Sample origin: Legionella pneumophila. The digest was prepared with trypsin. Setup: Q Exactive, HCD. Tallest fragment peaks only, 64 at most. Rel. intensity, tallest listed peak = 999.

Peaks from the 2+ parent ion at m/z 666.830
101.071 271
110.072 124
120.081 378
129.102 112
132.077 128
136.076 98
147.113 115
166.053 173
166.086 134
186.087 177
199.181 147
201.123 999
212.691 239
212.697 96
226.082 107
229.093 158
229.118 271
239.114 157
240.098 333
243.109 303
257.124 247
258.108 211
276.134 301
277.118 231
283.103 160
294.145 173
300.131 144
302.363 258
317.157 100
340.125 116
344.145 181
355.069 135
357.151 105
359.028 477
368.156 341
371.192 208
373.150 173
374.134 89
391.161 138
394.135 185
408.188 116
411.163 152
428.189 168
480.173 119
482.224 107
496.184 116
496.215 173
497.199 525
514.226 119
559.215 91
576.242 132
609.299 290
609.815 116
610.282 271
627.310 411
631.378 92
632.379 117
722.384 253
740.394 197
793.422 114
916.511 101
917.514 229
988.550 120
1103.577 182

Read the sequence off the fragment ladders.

Neutral mass 1331.645 Da (precursor m/z 666.830, 2+).

y ions: C-terminus first, starting mass water plus a proton (19.018):
y1 166.086: +147.068 = F
y2 294.145: +128.059 = Q
y3 408.188: +114.043 = N
Delta mass, final y ion to intact peptide (MH+): 924.46 = unidentified residues

Reading the b ions from the N-terminus, with a proton (1.007) as the start:
b2 257.124: +256.117 = a mass that would fit Q + Q
b4 514.226: +257.102 = a gap, perhaps A + W, or C(+57.02) + P, or E + Q
b5 627.310: +113.084 = L/I
b6 740.394: +113.084 = L/I

Across the two ladders, b 740.394 to the complement of y 408.188: 185.08 = a gap, perhaps A + N, or G + Q

What the steps support is <gap 256.117><gap 257.102>LL<gap 185.08>NQF; they leave the rest open. L is written for L/I.

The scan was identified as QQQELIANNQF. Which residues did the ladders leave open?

256.117: QQ, 256.117 by calculation
257.102: QE, 257.101 by calculation
185.08: AN, 185.080 by calculation
Its calculated mass is 1331.647 Da, and the precursor gives 1331.645.

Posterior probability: 99%
Peak annotations: 101.071 (a1) | 120.081 (F immonium) | 166.086 (y1) | 239.114 (b2-H2O) | 240.098 (b2-NH3) | 257.124 (b2) | 276.134 (y2-H2O) | 277.118 (y2-NH3) | 294.145 (y2) | 300.131 (internal ANN) | 357.151 (internal NNQ) | 368.156 (b3-NH3) | 371.192 (internal QEL) | 391.161 (y3-NH3) | 408.188 (y3) | 428.189 (internal ANNQ) | 496.215 (b4-H2O) | 497.199 (b4-NH3) | 514.226 (b4) | 576.242 (y5-NH3) | 609.299 (b5-H2O) | 610.282 (b5-NH3) | 627.310 (b5) | 722.384 (b6-H2O) | 740.394 (b6) | 793.422 (b7-H2O)